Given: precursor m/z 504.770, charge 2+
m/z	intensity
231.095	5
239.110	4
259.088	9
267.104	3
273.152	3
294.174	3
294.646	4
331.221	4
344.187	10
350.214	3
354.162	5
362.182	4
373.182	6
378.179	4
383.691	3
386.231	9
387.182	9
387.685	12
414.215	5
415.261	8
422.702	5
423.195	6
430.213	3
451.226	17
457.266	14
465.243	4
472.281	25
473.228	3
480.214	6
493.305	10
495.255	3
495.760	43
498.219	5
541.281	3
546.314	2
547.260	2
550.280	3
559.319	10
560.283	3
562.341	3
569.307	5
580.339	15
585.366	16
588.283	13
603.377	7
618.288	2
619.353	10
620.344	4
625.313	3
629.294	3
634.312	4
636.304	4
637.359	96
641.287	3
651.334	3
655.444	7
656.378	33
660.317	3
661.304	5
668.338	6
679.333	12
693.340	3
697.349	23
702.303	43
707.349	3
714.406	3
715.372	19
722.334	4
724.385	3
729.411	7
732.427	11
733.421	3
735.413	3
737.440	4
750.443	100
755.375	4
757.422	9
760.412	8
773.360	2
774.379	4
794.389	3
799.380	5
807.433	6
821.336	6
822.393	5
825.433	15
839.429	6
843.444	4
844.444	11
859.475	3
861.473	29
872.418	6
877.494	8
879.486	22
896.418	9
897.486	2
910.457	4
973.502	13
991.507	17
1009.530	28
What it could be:
1) EELGSKAKF | confident
Mods: none; Molecular formula: C45H73N11O15; Monoisotopic mass: 1007.5288 Da; Explained intensity: 46%; Bond coverage: 7 of 8; Protein match: Alpha-enolase (ENO1, P06733); Location: 415-423; Taxon: Homo sapiens; Order taken from the database: K6-A7
Labelled peaks:
a2+: 231.095
b2+: 259.088
int. GSK: 273.152
y2+: 294.174
int. GSKA: 344.187
b3-H2O+: 354.162
int. LGSK: 386.231
int. ELGS: 387.182
int. SKAK: 415.261
y4+: 493.305
precursor-H2O++: 495.760
b5-H2O+: 498.219
y5-H2O+: 562.341
y5+: 580.339
y6-H2O+: 619.353
y6-NH3+: 620.344
y6+: 637.359
b7-H2O+: 697.349
y7-H2O+: 732.427
y7-NH3+: 733.421
y7+: 750.443
b8-H2O+: 825.433
b8+: 843.444
y8-H2O+: 861.473
y8+: 879.486
Looks chimeric with: HEIAHNAAF, 2+, precursor 505.24. Ions: b2+ 267.104, b4+ 451.226, b5+ 588.283, b7+ 773.360, y8+ 872.418

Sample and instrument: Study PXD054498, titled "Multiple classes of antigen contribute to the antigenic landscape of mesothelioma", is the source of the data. Species: Homo sapiens. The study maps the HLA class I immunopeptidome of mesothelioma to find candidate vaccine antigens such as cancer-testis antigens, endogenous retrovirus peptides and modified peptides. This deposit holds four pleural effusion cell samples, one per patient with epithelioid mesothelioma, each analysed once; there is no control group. A protease was not used on the sample before the peptides were measured. The instrument in this experiment was Bruker Daltonics timsTOF series.